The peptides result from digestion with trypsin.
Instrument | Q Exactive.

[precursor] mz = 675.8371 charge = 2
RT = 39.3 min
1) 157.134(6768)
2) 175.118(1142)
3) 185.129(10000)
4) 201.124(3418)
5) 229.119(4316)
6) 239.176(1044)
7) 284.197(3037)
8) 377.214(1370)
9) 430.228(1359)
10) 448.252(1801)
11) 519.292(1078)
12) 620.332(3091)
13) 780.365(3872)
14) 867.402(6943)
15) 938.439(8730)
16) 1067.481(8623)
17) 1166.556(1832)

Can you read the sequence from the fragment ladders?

Precursor (2+) at m/z 675.8371: neutral mass 1349.660 Da.

y ladder, starting at 19.018 for water plus a proton, read from the C-terminus:
y1 175.118: +156.100 = R
y3 377.214: +202.096 = a gap that may be A + M, or T + T (this step gives no order)
y4 448.252: +71.038 = A
y5 519.292: +71.040 = A
y6 620.332: +101.040 = T
y7 780.365: +160.033 = C(+57.02)
y8 867.402: +87.037 = S
y9 938.439: +71.037 = A
y10 1067.481: +129.042 = E
y11 1166.556: +99.075 = V
MH+ minus the last y ion: 184.11 = a gap that may be A + L/I (this step gives no order)

For the b series, read from the N-terminus and start from a proton (1.007):
b2 185.129: +184.122 = a gap that may be A + L/I (this step gives no order)
b3 284.197: +99.068 = V

That gives {184.122}VEASC(cam)TAA{202.096}R; these steps do not settle the rest.

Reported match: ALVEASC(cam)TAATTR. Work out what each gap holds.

Gap 184.122 -> AL (184.121)
Gap 202.096 -> TT (202.095)
Its calculated mass is 1349.661 Da, and the precursor gives 1349.660.

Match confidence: 0.99
Peak labels:
mz,ion
157.134,a2
175.118,y1
185.129,b2
201.124,internal-VE-CO
229.119,internal-VE
284.197,b3
377.214,y3
448.252,y4
519.292,y5
620.332,y6
780.365,y7
867.402,y8
938.439,y9
1067.481,y10
1166.556,y11